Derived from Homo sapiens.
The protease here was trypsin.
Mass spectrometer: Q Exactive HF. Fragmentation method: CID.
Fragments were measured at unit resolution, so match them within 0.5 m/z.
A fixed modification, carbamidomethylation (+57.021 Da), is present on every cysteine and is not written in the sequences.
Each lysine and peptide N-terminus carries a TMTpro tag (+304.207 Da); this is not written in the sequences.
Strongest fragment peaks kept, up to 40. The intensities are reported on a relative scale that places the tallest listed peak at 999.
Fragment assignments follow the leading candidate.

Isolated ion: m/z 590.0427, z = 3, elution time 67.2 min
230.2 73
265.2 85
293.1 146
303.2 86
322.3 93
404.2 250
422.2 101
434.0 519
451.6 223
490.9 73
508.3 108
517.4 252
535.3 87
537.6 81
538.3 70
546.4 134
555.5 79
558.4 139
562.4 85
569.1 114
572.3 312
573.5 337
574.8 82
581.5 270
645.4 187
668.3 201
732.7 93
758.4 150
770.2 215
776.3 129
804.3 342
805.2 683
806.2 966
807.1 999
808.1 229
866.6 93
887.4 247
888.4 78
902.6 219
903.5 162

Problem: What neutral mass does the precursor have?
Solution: M = (m/z − 1.00728) × 3 = 1767.106 Da.

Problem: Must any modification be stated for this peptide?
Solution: No.

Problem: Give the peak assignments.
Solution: 508.3 = y2 +GK | 902.6 = y6 | 668.3 = y7(2+) +K | 866.6 = b2 +EK | 434.0 = b2(2+) or b1 | 903.5 = y6 13C

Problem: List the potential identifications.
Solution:
#1 EKPPISGK (fairly confident)

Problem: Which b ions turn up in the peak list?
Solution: b2.

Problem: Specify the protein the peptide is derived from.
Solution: Target of rapamycin complex 2 subunit MAPKAP1 (MAPKAP1, Q9BPZ7), residues 131 to 138.

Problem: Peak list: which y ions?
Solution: y2, y6 and y7.